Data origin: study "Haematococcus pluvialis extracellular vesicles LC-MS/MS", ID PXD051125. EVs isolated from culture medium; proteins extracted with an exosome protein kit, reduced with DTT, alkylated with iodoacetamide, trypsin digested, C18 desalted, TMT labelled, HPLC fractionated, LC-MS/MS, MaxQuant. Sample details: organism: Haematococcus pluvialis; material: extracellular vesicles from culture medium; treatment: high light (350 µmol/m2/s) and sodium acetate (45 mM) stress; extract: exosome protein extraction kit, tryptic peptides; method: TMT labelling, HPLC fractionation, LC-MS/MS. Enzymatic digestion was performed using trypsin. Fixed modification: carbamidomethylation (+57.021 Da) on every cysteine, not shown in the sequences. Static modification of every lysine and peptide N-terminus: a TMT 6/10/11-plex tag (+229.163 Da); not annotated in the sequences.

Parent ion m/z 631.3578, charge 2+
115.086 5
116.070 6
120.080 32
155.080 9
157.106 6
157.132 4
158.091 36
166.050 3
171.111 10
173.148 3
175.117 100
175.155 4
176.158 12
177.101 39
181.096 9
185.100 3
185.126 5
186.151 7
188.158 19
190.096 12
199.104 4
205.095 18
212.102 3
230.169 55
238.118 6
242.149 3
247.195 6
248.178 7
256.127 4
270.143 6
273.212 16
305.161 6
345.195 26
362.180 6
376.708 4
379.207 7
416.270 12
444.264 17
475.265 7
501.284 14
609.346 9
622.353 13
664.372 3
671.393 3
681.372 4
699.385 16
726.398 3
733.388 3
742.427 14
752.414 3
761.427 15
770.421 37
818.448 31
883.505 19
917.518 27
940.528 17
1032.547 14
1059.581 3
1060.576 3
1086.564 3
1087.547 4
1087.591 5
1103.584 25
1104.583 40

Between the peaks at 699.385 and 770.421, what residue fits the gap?
The step is 71.036; alanine (A) has residue mass 71.037 and matches it.

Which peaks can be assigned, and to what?
175.117: y(1) | 230.169: tag ion | 177.101: GF-CO internal | 770.421: b(6) | 158.091: y(1)-NH3 | 120.080: imm. F | 818.448: y(8) | 917.518: y(9) | 345.195: b(1) | 883.505: b(7) | 205.095: GF internal | 444.264: b(2) | 940.528: b(8) | 699.385: b(5) | 761.427: y(7) | 742.427: a(6) | 501.284: b(3) | 622.353: precursor-H2O++ | 416.270: a(2) | 171.111: IG internal | 155.080: GP internal | 379.207: y(3) | 475.265: y(4)-NH3 | 362.180: y(3)-NH3 | 305.161: y(2)-NH3 | 157.106: y(1)-H2O | 270.143: PTA internal | 238.118: GPT-H2O internal | 185.126: AI internal | 1087.591: b(9) | 681.372: b(5)-H2O | 157.132: AI-CO internal | 256.127: GPT internal | 752.414: b(6)-H2O | 664.372: y(6) | 242.149: AIG internal | 671.393: a(5)

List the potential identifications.
DVGPTAIGFR
Posterior probability: 0.99

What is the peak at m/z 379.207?
The ion observed at m/z 379.207 is y(3). It represents the last 3 residues (GFR), charge 1+.